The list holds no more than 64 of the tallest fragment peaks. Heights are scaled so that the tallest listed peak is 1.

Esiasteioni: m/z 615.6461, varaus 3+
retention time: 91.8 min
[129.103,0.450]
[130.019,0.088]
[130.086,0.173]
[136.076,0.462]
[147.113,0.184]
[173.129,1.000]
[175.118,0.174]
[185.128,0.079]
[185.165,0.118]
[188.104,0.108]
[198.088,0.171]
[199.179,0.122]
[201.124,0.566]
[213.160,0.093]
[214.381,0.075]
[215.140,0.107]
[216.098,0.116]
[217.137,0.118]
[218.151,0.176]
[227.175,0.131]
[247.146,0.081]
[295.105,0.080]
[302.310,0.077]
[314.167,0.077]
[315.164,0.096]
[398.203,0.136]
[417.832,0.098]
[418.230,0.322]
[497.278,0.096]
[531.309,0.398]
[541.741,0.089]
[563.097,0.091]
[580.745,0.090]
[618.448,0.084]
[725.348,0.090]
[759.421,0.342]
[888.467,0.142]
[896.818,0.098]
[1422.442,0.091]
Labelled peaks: y1 +K = 147.113, y2 +A = 218.151, y4 +AE = 418.230, y5 +L = 531.309, y7 +DI = 759.421, y8 +E = 888.467, b2 +TV = 201.124, b3 +N = 315.164, y1-H2O = 129.103, y1-NH3 = 130.086, b4-H2O = 398.203, b5-H2O = 497.278, a2 = 173.129, internal LA = 185.128, internal NT-CO = 188.104, internal NT-H2O = 198.088, internal IL-CO = 199.179, internal NT = 216.098, internal IL = 227.175
Call: TVNTVQENAEDILAEAK
Certainty: very high, 99%
Calculated mass: 1843.9163 Da
Bond coverage: 8 of 16
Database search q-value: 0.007
Order not shown by the fragments: T1-V2, T4-A9, D11-I12, A14-E15

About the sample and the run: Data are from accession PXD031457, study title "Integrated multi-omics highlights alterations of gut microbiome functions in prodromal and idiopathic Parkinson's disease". Recorded for this sample: organism: human gut metagenome; material: feces. Digestion: trypsin. Instrument used: Q Exactive HF.